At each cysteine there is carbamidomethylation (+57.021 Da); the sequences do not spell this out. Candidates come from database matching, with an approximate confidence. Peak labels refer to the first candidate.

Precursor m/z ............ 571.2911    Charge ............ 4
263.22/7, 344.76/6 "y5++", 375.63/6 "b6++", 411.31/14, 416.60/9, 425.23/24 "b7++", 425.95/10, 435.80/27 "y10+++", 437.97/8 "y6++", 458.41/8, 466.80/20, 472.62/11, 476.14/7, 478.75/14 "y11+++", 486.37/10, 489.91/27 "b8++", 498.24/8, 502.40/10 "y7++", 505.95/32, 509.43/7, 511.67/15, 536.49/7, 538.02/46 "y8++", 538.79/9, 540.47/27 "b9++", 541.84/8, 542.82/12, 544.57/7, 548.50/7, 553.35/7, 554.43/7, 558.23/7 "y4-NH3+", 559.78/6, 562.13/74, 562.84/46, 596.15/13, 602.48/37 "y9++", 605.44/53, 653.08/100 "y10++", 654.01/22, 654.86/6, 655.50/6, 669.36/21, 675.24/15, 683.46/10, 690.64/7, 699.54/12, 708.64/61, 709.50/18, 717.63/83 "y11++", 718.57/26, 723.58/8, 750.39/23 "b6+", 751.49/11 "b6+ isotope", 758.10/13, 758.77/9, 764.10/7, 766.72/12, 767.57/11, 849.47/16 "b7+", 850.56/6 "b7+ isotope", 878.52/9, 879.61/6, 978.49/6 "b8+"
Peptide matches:
1) LKEYSEVETEAEWIRPFR: 0.99
PTMs: none; Calculated monoisotopic mass: 2281.1379 Da; Error: -1.1 ppm; Share of listed intensity explained: 41%; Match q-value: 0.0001; Order not fixed by the main ion series: L1-E6, I14-R18

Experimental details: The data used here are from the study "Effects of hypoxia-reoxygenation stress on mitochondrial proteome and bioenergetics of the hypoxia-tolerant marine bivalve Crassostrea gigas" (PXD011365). Organism: Magallana gigas. Sample conditions: material: gill mitochondria; extract: phosphoprotein-enriched mitochondrial proteins. Digestion was done with trypsin. Fragment tolerance: 0.5 m/z.